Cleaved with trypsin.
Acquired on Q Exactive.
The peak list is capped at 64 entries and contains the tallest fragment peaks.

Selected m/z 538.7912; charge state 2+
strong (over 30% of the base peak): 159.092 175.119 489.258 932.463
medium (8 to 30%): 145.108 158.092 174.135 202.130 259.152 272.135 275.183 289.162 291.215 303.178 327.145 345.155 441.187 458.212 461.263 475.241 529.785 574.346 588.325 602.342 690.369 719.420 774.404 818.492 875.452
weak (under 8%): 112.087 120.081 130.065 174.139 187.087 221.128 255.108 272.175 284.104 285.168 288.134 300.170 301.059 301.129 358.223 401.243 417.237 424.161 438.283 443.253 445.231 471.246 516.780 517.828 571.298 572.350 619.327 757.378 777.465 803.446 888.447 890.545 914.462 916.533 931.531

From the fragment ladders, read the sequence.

Since the precursor at m/z 538.7912 has charge 2+, its neutral mass is 1075.568 Da.

Reading from the C-terminal end, the y series starts at water plus a proton (19.018):
y1 175.119: +156.101 = R
y2 289.162: +114.043 = N
y3 475.241: +186.079 = W
y4 588.325: +113.084 = L/I
y5 774.404: +186.079 = W
y6 875.452: +101.048 = T
From the end of the y ladder to the whole peptide (MH+): 201.12 = G with the terminal +144.10

b series, N-terminal residue first, counted from a proton (1.007):
b1 202.130: +201.123 = G with the terminal +144.10
b2 303.178: +101.048 = T
b3 489.258: +186.080 = W
b4 602.342: +113.084 = L/I
The whole peptide (MH+ - H2O) lies 456.22 above the last b ion, matching an open gap

The peptide (itraq4)-GTWIWNR is the match, with a theoretical mass of 1075.568 Da. These steps cannot tell L from I.

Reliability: near certain
Peak assignments: imm(R-NH3) 112.087, tag ion 145.108, y1-NH3 158.092, imm(W) 159.092, a1 174.135, y1 175.119, b1 202.130, y2-NH3 272.135, WI-CO internal 272.175, a2 275.183, b2-H2O 285.168, TW internal 288.134, y2 289.162, WI internal 300.170, WN internal 301.129, b2 303.178, y3-NH3 458.212, a3 461.263, b3-H2O 471.246, y3 475.241, b3 489.258, parent-H2O^2 529.785, y4-NH3 571.298, a4 574.346, y4 588.325, b4 602.342, y5-NH3 757.378, y5 774.404, y6 875.452